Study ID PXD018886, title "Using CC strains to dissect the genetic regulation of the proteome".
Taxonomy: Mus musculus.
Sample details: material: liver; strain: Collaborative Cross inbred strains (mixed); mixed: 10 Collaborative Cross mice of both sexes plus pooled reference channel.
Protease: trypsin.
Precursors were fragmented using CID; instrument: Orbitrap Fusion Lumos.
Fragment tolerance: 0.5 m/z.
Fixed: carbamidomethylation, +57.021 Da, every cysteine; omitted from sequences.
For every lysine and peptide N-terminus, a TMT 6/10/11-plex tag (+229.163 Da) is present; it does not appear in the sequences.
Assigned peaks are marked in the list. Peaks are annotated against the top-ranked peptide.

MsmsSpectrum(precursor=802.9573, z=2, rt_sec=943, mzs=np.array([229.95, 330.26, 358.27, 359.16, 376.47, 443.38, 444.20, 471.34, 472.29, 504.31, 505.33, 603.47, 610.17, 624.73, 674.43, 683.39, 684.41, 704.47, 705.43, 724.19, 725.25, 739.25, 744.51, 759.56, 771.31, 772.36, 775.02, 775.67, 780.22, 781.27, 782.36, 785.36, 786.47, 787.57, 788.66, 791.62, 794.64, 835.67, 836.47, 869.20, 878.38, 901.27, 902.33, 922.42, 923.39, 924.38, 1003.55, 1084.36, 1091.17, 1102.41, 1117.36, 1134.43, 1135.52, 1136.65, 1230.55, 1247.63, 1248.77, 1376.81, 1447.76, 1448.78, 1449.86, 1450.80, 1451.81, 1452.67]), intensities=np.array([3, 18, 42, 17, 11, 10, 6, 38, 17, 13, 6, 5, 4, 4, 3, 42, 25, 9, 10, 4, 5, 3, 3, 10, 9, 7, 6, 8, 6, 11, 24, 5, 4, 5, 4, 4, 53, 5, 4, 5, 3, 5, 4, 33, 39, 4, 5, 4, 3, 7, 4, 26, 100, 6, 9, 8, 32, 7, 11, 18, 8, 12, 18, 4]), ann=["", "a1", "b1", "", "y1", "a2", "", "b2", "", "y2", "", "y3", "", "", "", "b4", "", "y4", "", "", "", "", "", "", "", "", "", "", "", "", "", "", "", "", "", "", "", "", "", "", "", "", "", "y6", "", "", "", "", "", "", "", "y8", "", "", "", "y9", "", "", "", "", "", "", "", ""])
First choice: QLPDSMTVQK [0.99]
PTMs: only the fixed ones | Calculated mass: 1603.9009 Da | From protein: Tubulin-specific chaperone E (Tbce, Q8CIV8) | Neutral mass: 1603.900 Da